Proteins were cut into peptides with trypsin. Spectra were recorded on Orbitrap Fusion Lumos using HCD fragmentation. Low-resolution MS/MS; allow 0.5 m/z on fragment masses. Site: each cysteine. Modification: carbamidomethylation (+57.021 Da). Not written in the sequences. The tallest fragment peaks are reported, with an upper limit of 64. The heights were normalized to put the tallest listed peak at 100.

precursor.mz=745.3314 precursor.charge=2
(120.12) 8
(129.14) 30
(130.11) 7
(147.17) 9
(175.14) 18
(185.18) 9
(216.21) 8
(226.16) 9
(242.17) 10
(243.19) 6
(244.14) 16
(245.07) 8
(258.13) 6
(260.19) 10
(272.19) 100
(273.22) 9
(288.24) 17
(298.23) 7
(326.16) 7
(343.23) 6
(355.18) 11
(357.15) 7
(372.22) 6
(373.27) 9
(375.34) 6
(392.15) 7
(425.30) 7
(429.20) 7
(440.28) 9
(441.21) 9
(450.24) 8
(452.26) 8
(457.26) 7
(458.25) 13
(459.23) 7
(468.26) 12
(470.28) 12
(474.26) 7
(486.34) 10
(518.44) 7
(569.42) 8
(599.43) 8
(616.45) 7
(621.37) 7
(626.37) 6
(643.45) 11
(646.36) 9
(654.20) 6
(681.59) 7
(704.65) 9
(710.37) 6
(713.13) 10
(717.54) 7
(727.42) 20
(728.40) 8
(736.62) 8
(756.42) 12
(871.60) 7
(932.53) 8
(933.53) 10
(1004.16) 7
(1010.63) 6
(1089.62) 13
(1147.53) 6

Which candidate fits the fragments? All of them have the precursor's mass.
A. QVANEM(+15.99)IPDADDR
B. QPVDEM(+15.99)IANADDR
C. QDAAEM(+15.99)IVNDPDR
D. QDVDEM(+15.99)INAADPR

D, i.e. QDVDEM(+15.99)INAADPR. Matched fragment ions of the b and y series: 3 for A, 5 for B, 4 for C and 10 for D.

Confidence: 99%
Identified fragments: 175.14 = y1, 272.19 = y2, 643.45 = y6, 756.42 = y7, 452.26 = y8++, 1147.53 = y10, 244.14 = b2, 343.23 = b3, 626.37 = y6-NH3, 226.16 = b2-H2O, 326.16 = b3-NH3, 216.21 = a2, 440.28 = y4-H2O or b4-H2O, 441.21 = b4-NH3 or y4-NH3, 458.25 = b4 or y4